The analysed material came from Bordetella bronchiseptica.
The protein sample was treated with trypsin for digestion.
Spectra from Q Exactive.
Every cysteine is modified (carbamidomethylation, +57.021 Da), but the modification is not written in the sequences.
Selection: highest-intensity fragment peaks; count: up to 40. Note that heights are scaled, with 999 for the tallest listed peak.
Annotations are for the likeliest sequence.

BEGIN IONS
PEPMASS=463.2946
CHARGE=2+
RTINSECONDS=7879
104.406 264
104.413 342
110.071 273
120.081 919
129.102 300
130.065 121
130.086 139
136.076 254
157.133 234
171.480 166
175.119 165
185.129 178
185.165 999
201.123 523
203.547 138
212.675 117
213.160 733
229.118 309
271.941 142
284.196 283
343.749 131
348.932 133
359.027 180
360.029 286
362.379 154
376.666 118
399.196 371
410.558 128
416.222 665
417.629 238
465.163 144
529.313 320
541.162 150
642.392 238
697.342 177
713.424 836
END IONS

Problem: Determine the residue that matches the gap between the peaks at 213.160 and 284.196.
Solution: The gap amounts to 71.036; the matching residue is alanine (A) at residue mass 71.037.

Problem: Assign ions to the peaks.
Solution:
157.133  int LA-CO
175.119  y1
185.129  int LA
185.165  a2
213.160  b2
284.196  b3
399.196  y4-NH3
416.222  y4
529.313  y5
642.392  y6
713.424  y7

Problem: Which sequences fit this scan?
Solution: VLAILPGSR
Probability correct: 99%
Could also be: nothing close

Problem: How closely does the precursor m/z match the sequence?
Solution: The calculated m/z equals 463.2951; accordingly, the error equals -1.1 ppm.

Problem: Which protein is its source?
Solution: Lipid-A-disaccharide synthase (lpxB, Q7WJ81), residues 189 to 197.

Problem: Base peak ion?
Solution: m/z 185.165 is assigned as a2, that is, the first 2 residues (VL), charge 1+, minus CO.